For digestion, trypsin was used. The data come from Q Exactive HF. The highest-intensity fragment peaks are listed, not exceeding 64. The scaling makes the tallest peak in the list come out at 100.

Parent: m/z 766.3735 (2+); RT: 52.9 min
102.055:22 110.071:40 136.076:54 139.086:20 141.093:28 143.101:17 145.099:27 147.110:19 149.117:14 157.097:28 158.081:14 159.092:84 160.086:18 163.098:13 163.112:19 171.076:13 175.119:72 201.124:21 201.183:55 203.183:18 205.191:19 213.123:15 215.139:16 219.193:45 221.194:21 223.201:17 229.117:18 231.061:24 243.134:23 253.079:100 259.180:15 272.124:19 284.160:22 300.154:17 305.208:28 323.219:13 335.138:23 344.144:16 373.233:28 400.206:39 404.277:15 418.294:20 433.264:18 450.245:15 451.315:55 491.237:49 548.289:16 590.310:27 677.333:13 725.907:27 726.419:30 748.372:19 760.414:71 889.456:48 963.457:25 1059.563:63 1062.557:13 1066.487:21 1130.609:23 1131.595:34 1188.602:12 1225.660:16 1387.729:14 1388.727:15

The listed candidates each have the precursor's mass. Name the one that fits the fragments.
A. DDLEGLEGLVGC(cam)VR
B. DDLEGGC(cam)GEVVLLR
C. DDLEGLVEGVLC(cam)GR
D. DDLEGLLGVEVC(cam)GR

A fits best. Matching b and y ions: 9 for A, 5 for B, 6 for C and 7 for D.

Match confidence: near certain
Matched peaks: 102.055 is immonium E; 175.119 is y1; 231.061 is b2; 300.154 is int(LEG); 344.144 is b3; 491.237 is y4; 590.310 is y5; 760.414 is y7; 889.456 is y8; 1059.563 is y10; 1188.602 is y11